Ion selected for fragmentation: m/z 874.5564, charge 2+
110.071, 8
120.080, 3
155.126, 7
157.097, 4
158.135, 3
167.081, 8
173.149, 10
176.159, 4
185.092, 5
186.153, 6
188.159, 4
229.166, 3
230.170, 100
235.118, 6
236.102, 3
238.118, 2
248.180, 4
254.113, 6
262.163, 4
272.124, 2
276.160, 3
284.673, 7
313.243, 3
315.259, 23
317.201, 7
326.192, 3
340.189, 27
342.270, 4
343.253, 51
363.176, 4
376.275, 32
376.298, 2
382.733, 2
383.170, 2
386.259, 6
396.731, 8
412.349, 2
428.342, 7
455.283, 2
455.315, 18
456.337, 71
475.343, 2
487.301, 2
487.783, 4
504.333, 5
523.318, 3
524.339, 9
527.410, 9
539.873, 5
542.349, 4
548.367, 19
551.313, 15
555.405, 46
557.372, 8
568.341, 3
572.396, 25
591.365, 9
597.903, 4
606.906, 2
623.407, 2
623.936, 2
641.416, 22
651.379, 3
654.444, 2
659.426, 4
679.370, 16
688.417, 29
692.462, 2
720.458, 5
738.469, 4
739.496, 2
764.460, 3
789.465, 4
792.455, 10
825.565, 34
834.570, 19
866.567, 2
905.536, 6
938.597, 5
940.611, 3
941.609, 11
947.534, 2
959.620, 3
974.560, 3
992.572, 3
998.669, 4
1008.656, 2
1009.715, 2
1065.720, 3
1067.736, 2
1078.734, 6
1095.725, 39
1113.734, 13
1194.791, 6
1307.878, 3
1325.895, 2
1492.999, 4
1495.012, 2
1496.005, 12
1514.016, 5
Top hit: (tmt)-ILVPK(tmt)S(ph)PVK(tmt) (very strong)
Modified residues: a TMT 6/10/11-plex tag on the N-terminus, a TMT 6/10/11-plex tag on K5, phosphorylation on S6 and a TMT 6/10/11-plex tag on K9 | Chemical formula: C71[13C]12H146N14[15N]3O20P | Theoretical neutral mass: 1747.0981 Da | Precursor mass error: +0.1 ppm | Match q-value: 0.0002 | Taxon: Homo sapiens | Measured neutral mass: 1747.098 Da | Order taken from the database: P4-K5
Ions assigned: [(230.170, "intact tag"), (456.337, "b2+"), (343.253, "b1+"), (555.405, "b3+"), (1095.725, "y6-H3PO4+"), (825.565, "precursor-H3PO4++"), (376.275, "y1+"), (572.396, "y3+"), (315.259, "a1+"), (641.416, "y4-H3PO4+"), (548.367, "y6-H3PO4++"), (455.315, "internal-PK(tmt)"), (527.410, "a3+"), (428.342, "a2+"), (1078.734, "b6-H3PO4+"), (1194.791, "y7-H3PO4+"), (539.873, "b6-H3PO4++"), (998.669, "y5-H3PO4+"), (597.903, "y7-H3PO4++"), (1307.878, "y8-H3PO4+"), (654.444, "y8-H3PO4++"), (1009.715, "b5+"), (475.343, "y2+")]

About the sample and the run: The sample comes from Homo sapiens. The digesting enzyme was trypsin. Acquisition was done on Q Exactive.